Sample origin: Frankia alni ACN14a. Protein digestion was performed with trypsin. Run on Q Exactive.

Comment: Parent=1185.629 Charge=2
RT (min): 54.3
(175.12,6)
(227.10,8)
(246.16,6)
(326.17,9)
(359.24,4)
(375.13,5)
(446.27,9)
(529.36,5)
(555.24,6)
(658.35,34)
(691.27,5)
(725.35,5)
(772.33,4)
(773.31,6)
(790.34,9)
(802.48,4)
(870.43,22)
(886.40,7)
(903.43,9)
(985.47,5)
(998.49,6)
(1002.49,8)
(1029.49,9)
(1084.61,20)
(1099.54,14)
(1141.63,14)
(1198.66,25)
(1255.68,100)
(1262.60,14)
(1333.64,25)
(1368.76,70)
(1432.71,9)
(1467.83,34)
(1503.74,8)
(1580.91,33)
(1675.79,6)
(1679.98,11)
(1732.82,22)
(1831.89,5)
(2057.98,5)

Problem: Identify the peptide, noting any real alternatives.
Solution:
1. MENSTQVLVIGGGPGGATTAGLLAR: confident

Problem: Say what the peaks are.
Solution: 175.12 y1, 246.16 y2, 359.24 y3, 375.13 b3, 691.27 b6, 772.33 b7-H2O, 773.31 b7-NH3, 790.34 b7, 802.48 y8, 886.40 b8-NH3, 903.43 b8, 985.47 b9-NH3, 1002.49 b9, 1084.61 y12, 1141.63 y13, 1198.66 y14, 1255.68 y15, 1368.76 y16, 1467.83 y17, 1580.91 y18, 1679.98 y19
Likely co-fragmented peptide: LSLPEVGGDAVAYTQPDPDSIAR, 2+, precursor 1186.09. Ions: 446.27 y4, 658.35 y6, 870.43 y8, 998.49 y9, 1099.54 y10, 1262.60 y11, 1333.64 y12, 1432.71 y13, 1503.74 y14, 1675.79 y16, 1732.82 y17, 1831.89 y18, 2057.98 y20